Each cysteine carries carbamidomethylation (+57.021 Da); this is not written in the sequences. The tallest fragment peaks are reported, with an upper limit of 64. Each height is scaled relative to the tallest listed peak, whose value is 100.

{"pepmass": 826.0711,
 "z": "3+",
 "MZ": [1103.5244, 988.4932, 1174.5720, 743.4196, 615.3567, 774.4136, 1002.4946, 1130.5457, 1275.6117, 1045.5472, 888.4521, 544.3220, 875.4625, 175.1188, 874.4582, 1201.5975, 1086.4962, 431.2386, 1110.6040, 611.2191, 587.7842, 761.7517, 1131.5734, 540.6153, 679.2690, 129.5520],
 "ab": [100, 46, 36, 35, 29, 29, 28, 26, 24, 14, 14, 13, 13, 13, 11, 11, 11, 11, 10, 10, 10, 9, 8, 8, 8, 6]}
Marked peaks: 175.1188 [y1+], 431.2386 [y3+], 544.3220 [y4+], 587.7842 [y10++], 615.3567 [y5+], 743.4196 [y6+], 774.4136 [b6+], 874.4582 [y7+], 888.4521 [b7+], 988.4932 [y8+], 1002.4946 [b9+], 1086.4962 [y9-NH3+], 1103.5244 [y9+], 1130.5457 [b11+], 1174.5720 [y10+], 1201.5975 [b12+], 1275.6117 [y11+]
Best hit: LREFIDNGGAGATAN[Deamidated]NMQALQQR
Probability correct: 0.90
Lower-ranked matches: LREFIDNGGAGATANN[Deamidated]MQALQQR - 0.05
Modified residues: deamidation on N15 | Molecular formula: C102H166N34O36S | Matched intensity: 84% | Cleavages seen: 14 of 22 | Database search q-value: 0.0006 | Neutral mass: 2475.191 Da

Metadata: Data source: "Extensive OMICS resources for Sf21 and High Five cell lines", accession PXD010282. Organisms in this study: Spodoptera frugiperda and Trichoplusia ni. Sample details: strain: High Five; material: cells; extract: tryptic peptides, high pH reversed-phase prefractionated; method: MaxQuant Andromeda peak list, HCD FTMS. Digestion: trypsin. Processing: isotope clusters collapsed and converted to charge 1; other peaks left as measured.